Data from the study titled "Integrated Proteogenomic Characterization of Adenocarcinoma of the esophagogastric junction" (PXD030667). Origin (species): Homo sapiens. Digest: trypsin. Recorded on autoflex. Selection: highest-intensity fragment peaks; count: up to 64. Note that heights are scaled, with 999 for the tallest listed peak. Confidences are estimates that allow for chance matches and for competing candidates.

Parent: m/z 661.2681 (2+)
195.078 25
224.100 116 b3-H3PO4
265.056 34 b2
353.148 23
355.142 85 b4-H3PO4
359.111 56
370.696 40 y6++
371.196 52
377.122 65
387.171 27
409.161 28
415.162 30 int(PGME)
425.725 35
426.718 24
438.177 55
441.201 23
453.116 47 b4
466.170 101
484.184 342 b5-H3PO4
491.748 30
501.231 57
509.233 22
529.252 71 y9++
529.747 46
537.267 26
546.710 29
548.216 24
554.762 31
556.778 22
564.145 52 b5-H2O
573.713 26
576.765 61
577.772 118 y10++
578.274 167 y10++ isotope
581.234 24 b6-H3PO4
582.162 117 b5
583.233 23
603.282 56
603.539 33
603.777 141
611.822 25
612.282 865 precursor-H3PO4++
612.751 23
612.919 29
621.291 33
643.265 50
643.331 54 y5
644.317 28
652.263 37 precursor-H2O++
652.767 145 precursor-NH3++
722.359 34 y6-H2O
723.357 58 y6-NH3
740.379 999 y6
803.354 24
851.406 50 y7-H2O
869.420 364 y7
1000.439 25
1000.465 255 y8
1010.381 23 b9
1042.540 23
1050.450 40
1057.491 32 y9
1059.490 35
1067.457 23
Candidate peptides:
* S[Phospho]PGMEPPFSHR (confident, 99%)
PTMs: phosphorylation on S1 | Chemical formula: C54H81N16O19PS | Residues whose order the peaks leave open: P7-S9, H10-R11